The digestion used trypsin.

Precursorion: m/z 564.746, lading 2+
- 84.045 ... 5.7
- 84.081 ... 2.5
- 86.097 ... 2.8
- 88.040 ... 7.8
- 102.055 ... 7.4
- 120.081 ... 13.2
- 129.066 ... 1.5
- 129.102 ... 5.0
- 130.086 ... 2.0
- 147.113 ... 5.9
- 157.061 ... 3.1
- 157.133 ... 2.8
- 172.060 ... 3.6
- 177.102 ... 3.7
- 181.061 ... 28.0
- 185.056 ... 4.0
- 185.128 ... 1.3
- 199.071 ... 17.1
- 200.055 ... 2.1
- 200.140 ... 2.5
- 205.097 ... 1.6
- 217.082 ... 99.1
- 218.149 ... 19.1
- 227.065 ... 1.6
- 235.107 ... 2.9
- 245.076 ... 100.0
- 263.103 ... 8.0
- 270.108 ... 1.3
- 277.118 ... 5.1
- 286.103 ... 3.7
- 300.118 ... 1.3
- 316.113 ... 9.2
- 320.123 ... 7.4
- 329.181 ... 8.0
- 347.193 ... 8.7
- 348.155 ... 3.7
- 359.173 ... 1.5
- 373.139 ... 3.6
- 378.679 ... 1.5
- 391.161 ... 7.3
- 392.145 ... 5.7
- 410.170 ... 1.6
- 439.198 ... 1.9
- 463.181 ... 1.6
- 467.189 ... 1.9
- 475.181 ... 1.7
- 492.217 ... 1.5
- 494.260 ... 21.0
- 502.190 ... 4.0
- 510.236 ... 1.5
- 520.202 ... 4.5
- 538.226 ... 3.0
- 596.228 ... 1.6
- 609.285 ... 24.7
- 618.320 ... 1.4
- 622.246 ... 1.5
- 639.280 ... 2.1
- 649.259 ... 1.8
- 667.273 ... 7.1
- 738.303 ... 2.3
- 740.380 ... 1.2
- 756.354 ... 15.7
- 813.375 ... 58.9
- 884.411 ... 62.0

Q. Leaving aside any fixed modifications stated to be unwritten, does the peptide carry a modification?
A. No, nothing to report.

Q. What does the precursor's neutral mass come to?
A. Computed: 1127.477 Da. Method: (m/z − 1.00728) × 2.

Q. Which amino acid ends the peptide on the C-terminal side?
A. The residue is lysine (K).

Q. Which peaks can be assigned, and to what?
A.
y1 +K: 147.113
y2 +A: 218.149
y3 +E: 347.193
y4 +F: 494.260
y5 +D: 609.285
y6 +F: 756.354
y6^2: 378.679
y7 +G: 813.375
y8 +A: 884.411
b2 +DE: 245.076
b3 +A: 316.113
b5 +GF: 520.202
y1-18: 129.102
y1-17: 130.086
y2-18: 200.140
y3-18: 329.181
b2-18: 227.065
b5-18: 502.190
a1: 88.040
a2: 217.082
int. AG: 129.066
int. GF-28: 177.102
int. GF: 205.097
int. FD-28: 235.107
int. FD: 263.103
int. FE: 277.118
int. GFD: 320.123
int. FEA: 348.155
int. AGFD: 391.161
int. DFE: 392.145
int. FDF: 410.170
int. DFEA: 463.181
int. GFDF: 467.189
E-18 immonium: 84.045
K-17 immonium: 84.081
E immonium: 102.055
F immonium: 120.081

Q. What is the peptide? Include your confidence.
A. DEAGFDFEAK [99%]

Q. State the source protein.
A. Threonine synthase (SMACR_08873, A0A8S8ZFR0), residues 500 to 509.

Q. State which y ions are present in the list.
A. y1, y2, y3, y4, y5, y6, y7 and y8.